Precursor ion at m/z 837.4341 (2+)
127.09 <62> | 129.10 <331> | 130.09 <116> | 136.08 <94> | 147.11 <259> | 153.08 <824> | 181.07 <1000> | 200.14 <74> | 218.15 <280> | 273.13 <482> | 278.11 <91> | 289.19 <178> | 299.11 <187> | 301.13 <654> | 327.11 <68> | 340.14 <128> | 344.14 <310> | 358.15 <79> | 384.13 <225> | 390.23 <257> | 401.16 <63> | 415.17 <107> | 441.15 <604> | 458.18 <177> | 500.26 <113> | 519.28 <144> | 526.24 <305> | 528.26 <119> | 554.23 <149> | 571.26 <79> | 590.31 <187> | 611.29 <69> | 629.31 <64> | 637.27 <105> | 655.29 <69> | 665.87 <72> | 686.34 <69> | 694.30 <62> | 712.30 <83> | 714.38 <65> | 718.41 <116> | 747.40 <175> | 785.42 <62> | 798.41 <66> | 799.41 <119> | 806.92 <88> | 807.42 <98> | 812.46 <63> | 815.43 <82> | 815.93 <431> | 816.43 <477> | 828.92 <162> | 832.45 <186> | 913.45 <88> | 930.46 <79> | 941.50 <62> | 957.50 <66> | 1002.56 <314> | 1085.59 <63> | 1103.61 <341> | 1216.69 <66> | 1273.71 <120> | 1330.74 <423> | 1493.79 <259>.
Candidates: {"[Carbamyl]-HYGGLTGLNKAETAAK": "99%"}
Chemical formula: C72H116N22O24; Monoisotopic mass: 1672.8533 Da; Share of listed intensity explained: 55%
Ions assigned: 181.07 is b1 | 153.08 is a1 | 1330.74 is y14 | 1103.61 is y11 | 129.10 is y1-H2O | 1002.56 is y10 | 344.14 is b2 | 218.15 is y2 | 147.11 is y1 | 1493.79 is y15 | 390.23 is y4 | 590.31 is y6 | 832.45 is y8 | 289.19 is y3 | 458.18 is b4 | 747.40 is y15++ | 828.92 is parent-NH3++ | 519.28 is y5 | 1273.71 is y13 | 130.09 is y1-NH3 | 718.41 is y7 | 136.08 is imm. Y | 278.11 is YGG internal | 815.43 is y8-NH3 | 571.26 is b5 | 200.14 is y2-H2O | 665.87 is y14++ | 1216.69 is y12 | 1085.59 is y11-H2O | 401.16 is b3

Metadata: The sample material stems from Homo sapiens. Protease: trypsin. Fragment ions were generated by HCD.